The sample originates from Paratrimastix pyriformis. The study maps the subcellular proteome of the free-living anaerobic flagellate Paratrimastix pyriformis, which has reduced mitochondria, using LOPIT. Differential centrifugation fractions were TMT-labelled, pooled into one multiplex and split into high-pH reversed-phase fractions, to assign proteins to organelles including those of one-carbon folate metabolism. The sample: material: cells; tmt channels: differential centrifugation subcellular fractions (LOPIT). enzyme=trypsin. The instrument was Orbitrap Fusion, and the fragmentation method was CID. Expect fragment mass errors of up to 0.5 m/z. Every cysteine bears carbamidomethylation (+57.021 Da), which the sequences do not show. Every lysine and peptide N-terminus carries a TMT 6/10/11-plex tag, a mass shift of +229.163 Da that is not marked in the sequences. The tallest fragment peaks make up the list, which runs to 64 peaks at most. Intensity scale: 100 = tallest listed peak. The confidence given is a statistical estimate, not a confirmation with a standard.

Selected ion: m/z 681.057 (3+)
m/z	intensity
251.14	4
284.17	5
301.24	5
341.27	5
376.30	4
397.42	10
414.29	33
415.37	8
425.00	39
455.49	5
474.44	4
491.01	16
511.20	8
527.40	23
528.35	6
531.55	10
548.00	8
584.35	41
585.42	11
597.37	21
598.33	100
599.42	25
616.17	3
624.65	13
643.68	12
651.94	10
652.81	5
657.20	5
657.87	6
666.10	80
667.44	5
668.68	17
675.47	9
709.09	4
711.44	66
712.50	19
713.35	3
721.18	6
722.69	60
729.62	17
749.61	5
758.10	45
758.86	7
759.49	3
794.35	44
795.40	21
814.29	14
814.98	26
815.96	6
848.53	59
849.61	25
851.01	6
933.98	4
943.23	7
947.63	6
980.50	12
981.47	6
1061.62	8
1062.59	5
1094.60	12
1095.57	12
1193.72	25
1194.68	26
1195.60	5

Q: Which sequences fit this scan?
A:
1. GPAEPLWNVHLAIPAAR, high, 99%

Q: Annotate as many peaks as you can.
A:
598.33  y6
666.10  b10++
711.44  y7
722.69  b11++
848.53  y8
758.10  b12++
794.35  y14++ or b6
584.35  b4
425.00  y8++
414.29  y4
849.61  y8 isotope
1193.72  b9
599.42  y6 isotope
527.40  y5
597.37  b9++
712.50  y7 isotope
729.62  y13++
491.01  b7++
814.29  b13++
624.65  y11++
1094.60  b8
980.50  b7
585.42  b4 isotope
531.55  y10++
675.47  prec-H2O+++
1061.62  y10
548.00  b8++
415.37  y4 isotope
981.47  b7 isotope
947.63  y9
528.35  y5 isotope
1062.59  y10 isotope
474.44  y9++
933.98  b16++

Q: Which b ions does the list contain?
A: b4, b7, b8, b9, b10, b11, b12, b13 and b16.